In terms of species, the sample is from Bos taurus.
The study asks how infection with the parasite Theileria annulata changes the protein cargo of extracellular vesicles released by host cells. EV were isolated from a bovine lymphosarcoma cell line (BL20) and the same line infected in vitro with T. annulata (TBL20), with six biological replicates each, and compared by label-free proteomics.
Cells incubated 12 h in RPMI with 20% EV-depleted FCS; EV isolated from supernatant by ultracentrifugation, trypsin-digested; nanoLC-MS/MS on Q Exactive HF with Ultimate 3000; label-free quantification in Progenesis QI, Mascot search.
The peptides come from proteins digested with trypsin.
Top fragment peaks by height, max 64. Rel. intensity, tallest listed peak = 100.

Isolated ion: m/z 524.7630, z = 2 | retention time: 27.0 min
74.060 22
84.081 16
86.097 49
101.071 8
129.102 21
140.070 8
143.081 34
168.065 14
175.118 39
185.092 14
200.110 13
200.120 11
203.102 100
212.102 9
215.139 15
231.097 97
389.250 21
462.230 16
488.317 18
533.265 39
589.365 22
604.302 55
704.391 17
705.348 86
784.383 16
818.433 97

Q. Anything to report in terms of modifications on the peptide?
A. No.

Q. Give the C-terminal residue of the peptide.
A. Arginine, i.e. R.

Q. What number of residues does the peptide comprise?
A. Residue count: 10.

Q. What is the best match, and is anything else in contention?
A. TELTAATGER
Reliability: high
Lower-ranked matches: nothing close

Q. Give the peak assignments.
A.
mz,ion
74.060,a1+
86.097,imm. L/I
143.081,int. AA
175.118,y1+
203.102,a2+
215.139,int. LT
231.097,b2+
462.230,y4+
533.265,y5+
604.302,y6+
705.348,y7+
818.433,y8+

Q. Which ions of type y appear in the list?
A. y1, y4, y5, y6, y7 and y8.

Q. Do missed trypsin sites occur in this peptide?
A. None present.

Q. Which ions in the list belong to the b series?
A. b2.